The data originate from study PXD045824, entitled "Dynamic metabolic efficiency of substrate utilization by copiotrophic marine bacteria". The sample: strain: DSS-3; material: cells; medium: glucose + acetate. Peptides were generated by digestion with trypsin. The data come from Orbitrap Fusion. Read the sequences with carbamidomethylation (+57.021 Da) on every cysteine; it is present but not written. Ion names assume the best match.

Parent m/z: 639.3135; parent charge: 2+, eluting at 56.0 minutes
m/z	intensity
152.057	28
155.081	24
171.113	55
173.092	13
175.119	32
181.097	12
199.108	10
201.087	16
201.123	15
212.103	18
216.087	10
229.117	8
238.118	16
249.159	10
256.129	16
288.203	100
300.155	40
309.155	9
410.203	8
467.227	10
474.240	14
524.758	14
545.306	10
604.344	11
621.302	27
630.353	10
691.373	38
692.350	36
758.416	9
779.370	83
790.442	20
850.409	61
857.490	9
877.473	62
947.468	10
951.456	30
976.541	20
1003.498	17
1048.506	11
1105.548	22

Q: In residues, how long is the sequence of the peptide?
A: It contains 13 residues.

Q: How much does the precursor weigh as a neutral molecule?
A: In daltons, 1276.612, from (m/z − 1.00728) × 2.

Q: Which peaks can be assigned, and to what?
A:
* 175.119 = y_1 +R
* 288.203 = y_2 +I
* 621.302 = y_5 +SMD
* 779.370 = y_7 +SA
* 850.409 = y_8 +A
* 951.456 = y_9 +T
* 1048.506 = y_10 +P
* 524.758 = y_10++
* 173.092 = b_2 +AT
* 467.227 = y_9-H2O++
* 155.081 = b_2-H2O
* 212.103 = b_3-H2O
* 309.155 = b_4-H2O
* 410.203 = b_5-H2O
* 181.097 = int(PT-H2O)
* 199.108 = int(PT)
* 201.123 = int(DI-CO)
* 229.117 = int(DI)
* 238.118 = int(TGP-H2O)
* 256.129 = int(TGP)

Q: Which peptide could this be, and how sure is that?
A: ATGPTASASMDIR (very high, 99%)
Probably co-isolated: VAEVSVSTQVTR (2+), giving b_2 171.113, b_3 300.155, y_5 604.344, y_6 691.373, y_7 790.442, y_8 877.473, y_9 976.541